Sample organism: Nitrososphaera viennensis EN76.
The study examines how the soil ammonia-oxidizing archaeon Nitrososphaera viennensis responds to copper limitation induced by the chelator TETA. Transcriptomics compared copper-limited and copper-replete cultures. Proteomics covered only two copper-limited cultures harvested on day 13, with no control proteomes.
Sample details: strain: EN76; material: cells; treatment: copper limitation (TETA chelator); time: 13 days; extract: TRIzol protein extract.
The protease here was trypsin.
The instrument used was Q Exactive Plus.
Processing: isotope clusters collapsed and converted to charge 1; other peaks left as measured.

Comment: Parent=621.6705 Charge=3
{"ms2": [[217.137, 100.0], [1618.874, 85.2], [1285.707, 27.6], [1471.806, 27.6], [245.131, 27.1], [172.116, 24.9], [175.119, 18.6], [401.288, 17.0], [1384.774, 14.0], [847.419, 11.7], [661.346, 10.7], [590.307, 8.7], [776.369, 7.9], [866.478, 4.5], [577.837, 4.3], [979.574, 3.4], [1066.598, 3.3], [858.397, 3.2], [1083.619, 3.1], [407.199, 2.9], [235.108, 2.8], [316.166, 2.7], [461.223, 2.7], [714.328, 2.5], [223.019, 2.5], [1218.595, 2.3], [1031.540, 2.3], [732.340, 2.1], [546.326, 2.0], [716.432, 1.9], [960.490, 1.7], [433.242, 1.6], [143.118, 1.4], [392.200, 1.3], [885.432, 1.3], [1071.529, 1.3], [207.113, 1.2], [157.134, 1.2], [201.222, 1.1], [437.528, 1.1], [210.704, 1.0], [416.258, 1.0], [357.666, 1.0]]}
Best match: MIFSVMASPNRIDILR
P(correct): 99%
Competing matches: none found
Mods: none
Calculated monoisotopic mass: 1861.9906 Da
Backbone bonds with an ion: 9 of 15
Organism: Nitrososphaera viennensis
Observed mass: 1861.990 Da
Order taken from the database: S8-D13
Explained peaks:
y1: 175.12
y3: 401.29
y9: 1083.62
y10^2: 577.84
y11: 1285.71
y12: 1384.77
y13: 1471.81
y14: 1618.87
y15^2: 866.48
b2: 245.13
b3: 392.20
y8-NH3: 979.57
y9-NH3: 1066.60
b4-H2O: 461.22
a2: 217.14
internal FS-CO: 207.11
internal FS: 235.11